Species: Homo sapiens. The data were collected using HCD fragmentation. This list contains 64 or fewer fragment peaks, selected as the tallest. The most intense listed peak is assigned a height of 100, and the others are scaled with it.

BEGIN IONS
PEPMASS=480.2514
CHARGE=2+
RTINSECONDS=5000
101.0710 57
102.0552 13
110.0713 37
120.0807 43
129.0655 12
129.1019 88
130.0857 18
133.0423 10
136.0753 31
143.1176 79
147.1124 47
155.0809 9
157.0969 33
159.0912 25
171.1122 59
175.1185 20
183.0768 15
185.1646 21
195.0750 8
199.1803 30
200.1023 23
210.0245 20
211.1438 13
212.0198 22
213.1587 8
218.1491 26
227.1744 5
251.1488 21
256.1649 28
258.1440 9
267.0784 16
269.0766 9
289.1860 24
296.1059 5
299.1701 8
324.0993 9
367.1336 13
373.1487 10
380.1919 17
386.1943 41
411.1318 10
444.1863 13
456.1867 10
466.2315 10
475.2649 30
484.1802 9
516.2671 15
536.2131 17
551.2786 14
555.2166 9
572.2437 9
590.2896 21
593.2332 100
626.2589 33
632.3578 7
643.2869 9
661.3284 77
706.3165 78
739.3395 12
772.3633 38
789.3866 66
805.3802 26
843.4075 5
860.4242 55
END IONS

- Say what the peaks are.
  147.1124 y1 +K; 218.1491 y2 +A; 289.1860 y3 +A; 475.2649 y4 +W; 590.2896 y5 +D; 661.3284 y6 +A; 789.3866 y7 +Q; 860.4242 y8 +A; 171.1122 b2 +VA; 299.1701 b3 +Q; 129.1019 y1-H2O; 130.0857 y1-NH3; 772.3633 y7-NH3; 386.1943 y7-H2O++; 143.1176 a2; 373.1487 internal ADW; 444.1863 internal ADWA; 101.0710 imm(Q); 159.0912 imm(W)

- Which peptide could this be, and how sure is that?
  VAQADWAAK (99%)

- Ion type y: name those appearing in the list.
  y1, y2, y3, y4, y5, y6, y7 and y8.

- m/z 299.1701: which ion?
  mz=299.1701; ion=b3; description=the first 3 residues (VAQ), charge 1+